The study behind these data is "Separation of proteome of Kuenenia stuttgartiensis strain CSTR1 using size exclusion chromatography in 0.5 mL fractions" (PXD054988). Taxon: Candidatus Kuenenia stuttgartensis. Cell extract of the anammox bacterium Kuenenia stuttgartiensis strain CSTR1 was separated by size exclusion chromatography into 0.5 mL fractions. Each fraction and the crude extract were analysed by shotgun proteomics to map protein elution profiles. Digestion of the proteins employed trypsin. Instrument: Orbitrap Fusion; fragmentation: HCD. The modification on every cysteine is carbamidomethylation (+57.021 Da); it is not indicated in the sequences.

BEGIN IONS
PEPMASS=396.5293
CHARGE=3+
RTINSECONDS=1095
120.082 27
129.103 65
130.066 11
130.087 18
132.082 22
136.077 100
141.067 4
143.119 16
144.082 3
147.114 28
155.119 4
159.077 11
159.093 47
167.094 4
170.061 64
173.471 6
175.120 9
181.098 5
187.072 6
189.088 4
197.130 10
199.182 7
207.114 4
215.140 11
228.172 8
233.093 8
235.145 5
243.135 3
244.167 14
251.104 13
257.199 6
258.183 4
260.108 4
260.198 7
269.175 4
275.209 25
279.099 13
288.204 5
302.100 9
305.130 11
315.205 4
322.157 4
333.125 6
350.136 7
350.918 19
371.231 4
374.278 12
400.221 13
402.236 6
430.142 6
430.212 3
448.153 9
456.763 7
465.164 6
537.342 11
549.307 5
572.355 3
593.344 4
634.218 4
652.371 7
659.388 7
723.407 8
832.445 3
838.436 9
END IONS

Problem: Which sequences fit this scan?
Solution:
1. WYDADYVKK (0.99)

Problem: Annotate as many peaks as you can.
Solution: 136.077 = imm. Y | 129.103 = y1-H2O | 159.093 = imm. W | 147.114 = y1 | 275.209 = y2 | 130.087 = y1-NH3 | 374.278 = y3 | 537.342 = y4 | 838.436 = y7 | 302.100 = int. DAD | 723.407 = y6 | 652.371 = y5 | 350.136 = int. YDA | 465.164 = int. YDAD | 257.199 = y2-H2O | 322.157 = a2 | 258.183 = y2-NH3 | 269.175 = y4²⁺

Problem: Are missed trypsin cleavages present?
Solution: Number missed: 1, directly after K8.

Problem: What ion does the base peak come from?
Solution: m/z 136.077: imm. Y, the immonium ion of tyrosine.

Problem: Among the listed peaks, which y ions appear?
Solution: y1, y2, y3, y4, y5, y6 and y7.

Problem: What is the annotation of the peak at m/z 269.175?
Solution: The identity of the m/z 269.175 peak is y4²⁺: the last 4 residues (YVKK), charge 2+.